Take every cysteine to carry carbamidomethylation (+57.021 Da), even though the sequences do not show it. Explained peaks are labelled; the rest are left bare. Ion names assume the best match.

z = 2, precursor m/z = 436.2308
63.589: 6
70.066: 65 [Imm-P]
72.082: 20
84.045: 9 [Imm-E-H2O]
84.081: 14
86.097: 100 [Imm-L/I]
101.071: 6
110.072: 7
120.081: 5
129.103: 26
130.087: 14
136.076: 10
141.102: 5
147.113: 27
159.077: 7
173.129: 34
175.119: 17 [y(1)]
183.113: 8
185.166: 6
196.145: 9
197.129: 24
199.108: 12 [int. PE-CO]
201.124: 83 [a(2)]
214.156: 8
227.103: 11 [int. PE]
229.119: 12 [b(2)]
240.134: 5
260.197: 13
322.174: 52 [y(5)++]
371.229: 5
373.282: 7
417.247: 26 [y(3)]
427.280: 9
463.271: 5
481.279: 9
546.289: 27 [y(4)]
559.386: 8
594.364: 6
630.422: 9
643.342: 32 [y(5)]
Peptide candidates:
* DLPELER | fairly confident
Modified residues: none
Theoretical neutral mass: 870.4447 Da
Precursor mass error: +2.7 ppm
Explained intensity: 59%

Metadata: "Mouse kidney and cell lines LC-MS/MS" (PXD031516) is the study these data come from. Organism: Mus musculus. The sample: genotype: wild type. Peptides were produced with trypsin as the protease. Method used for fragmentation: HCD.